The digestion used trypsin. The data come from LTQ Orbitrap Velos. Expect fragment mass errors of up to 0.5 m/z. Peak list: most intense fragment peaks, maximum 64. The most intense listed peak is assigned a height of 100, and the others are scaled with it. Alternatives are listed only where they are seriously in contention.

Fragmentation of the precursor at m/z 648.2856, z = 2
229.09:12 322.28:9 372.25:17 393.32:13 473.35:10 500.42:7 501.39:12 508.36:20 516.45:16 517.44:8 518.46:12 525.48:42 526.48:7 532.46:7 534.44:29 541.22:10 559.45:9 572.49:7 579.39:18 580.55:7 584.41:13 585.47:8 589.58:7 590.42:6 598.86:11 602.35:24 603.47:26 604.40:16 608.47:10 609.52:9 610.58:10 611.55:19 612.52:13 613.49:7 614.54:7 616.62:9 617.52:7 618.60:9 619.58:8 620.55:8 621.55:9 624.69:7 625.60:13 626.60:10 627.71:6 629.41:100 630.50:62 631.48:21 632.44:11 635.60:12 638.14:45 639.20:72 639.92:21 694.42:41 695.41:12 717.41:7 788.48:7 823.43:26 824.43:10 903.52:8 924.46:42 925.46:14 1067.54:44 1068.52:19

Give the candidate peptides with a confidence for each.
VEE[Methyl]TEDADAFR
Certainty: 0.90

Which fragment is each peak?
m/z 229.09: b2
m/z 322.28: y2
m/z 372.25: b3
m/z 393.32: y3
m/z 473.35: b4
m/z 508.36: y4
m/z 525.48: y9-H2O++
m/z 534.44: y9++
m/z 579.39: y5
m/z 580.55: y5 isotope
m/z 584.41: b5-H2O
m/z 598.86: y10++
m/z 602.35: b5
m/z 639.20: parent-H2O++
m/z 694.42: y6
m/z 695.41: y6 isotope
m/z 717.41: b6
m/z 788.48: b7
m/z 823.43: y7
m/z 824.43: y7 isotope
m/z 903.52: b8
m/z 924.46: y8
m/z 925.46: y8 isotope
m/z 1067.54: y9
m/z 1068.52: y9 isotope

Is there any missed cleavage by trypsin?
No site was missed.

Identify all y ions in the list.
y2, y3, y4, y5, y6, y7, y8, y9 and y10.

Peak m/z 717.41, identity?
mz=717.41; ion=b6; description=the first 6 residues (VEETED), charge 1+

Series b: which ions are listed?
b2, b3, b4, b5, b6, b7 and b8.